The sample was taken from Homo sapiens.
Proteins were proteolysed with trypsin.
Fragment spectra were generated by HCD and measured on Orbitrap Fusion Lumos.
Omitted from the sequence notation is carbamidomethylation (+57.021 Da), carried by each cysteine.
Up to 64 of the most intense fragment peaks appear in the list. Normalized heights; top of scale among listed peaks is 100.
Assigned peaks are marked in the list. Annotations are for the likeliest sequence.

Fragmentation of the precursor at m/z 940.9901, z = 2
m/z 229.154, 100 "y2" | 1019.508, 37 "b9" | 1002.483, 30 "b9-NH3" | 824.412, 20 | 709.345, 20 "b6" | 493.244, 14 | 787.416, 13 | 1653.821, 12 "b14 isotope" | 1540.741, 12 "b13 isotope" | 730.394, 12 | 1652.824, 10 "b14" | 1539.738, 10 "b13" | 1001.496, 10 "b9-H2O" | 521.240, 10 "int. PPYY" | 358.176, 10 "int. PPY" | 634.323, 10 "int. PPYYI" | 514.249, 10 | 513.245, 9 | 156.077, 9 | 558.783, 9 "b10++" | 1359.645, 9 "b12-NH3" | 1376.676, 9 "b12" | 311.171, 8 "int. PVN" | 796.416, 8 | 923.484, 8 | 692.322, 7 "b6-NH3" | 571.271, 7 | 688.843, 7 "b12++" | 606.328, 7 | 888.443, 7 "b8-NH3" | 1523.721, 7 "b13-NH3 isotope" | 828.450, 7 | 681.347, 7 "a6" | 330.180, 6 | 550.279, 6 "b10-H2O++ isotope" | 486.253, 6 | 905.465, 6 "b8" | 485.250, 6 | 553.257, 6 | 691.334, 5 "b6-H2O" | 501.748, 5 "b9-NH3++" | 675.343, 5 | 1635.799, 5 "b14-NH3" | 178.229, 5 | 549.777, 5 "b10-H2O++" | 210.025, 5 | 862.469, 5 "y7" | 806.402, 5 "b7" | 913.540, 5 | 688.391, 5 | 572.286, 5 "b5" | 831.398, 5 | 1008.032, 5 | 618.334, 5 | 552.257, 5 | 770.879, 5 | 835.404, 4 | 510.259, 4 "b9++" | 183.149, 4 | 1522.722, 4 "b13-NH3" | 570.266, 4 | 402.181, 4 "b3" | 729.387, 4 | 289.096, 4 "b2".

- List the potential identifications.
  QCIVAHPVNPPYYIPL, probability 99%

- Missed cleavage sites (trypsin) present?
  Count: 0.

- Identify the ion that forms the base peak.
  m/z 229.154: y2, the last 2 residues (PL), charge 1+.